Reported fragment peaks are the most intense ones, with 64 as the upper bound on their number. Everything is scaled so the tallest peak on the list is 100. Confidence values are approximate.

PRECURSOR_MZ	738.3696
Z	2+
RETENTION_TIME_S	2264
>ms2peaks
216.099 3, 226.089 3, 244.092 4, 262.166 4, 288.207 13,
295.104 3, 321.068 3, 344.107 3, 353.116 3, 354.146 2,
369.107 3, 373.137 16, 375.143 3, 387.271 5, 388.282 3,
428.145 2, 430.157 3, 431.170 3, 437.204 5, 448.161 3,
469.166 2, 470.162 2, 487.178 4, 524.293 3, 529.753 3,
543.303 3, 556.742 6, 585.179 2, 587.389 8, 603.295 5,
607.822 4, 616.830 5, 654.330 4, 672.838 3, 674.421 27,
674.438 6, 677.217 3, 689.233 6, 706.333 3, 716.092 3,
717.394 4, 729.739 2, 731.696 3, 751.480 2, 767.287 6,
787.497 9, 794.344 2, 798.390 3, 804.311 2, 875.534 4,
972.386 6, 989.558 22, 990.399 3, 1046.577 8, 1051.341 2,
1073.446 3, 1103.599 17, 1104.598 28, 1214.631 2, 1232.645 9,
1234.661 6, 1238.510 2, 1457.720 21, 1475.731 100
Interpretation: NEEGGN[Deamidated]SISTVVLR, 99%
Mods: deamidation on N6; Molecular formula: C60H102N18O25; Error: -1.2 ppm; Matched intensity: 63%; Bond coverage: 10 of 13; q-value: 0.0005; Taxon: Arabidopsis thaliana; Measured neutral mass: 1474.725 Da; Residues whose order the peaks leave open: N1-E2, N6-S7, L13-R14
Ions assigned:
- y2, 288.21
- y3, 387.27
- y5, 587.39
- y6, 674.42
- y7, 787.50
- y9, 989.56
- y10, 1046.58
- y11, 1103.60
- y12, 1232.65
- y12^2, 616.83
- b2, 244.09
- b3, 373.14
- b4, 430.16
- b5, 487.18
- b7, 689.23
- b10, 990.40
- y11-H2O^2, 543.30
- y12-H2O, 1214.63
- y12-H2O^2, 607.82
- y13-NH3^2, 672.84
- b5-H2O, 469.17
- b6-NH3, 585.18
- b10-H2O, 972.39
- a2, 216.10
- prec, 1475.73

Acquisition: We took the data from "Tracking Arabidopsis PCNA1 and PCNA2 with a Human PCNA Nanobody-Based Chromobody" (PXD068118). Derived from Arabidopsis thaliana. Sample details: material: flower buds; genotype: pPCNA1-PCNA1-TagRFP expressing; treatment: pull-down with RFP-Trap; extract: formaldehyde cross-linked RFP-Trap immunoprecipitate. Digest: trypsin. Measured on timsTOF Pro 2.